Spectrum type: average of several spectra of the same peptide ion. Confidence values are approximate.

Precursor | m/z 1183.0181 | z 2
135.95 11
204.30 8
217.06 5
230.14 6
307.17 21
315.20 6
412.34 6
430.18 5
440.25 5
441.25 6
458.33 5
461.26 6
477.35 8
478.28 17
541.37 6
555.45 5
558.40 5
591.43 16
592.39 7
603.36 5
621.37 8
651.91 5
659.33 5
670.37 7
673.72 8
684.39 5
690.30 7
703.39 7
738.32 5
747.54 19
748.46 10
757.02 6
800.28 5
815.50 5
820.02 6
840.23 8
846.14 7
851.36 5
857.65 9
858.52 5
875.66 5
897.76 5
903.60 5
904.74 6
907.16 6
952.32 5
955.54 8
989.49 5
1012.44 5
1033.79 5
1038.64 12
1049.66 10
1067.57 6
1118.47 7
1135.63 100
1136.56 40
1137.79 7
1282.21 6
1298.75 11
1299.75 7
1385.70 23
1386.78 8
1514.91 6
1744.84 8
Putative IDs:
  YN[Deamidated]GGLDTEESYPYQGVNGIC[Carbamidomethyl]K, 0.99
Calculated monoisotopic mass: 2364.0216 Da
Matched intensity: 59%
Bond coverage: 11 of 20
From protein: Cysteine proteinase 2 (CCP2, Q10717)
Location: 221-241
Annotation:
307.17 y2
477.35 y4
591.43 y5
747.54 y7
875.66 y8
1038.64 y9
1135.63 y10
1298.75 y11
1385.70 y12
1514.91 y13
1744.84 y15
621.37 b6
851.36 b8
1067.57 b10
857.65 y8-H2O
684.39 y12-H2O^2+
603.36 b6-H2O
478.28 a5
592.39 y5 isotope
748.46 y7 isotope
1136.56 y10 isotope
1299.75 y11 isotope
1386.78 y12 isotope

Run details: The origin of the sample is Zea mays. Precursor fragmentation: HCD. Fragment tolerance: 0.5 m/z.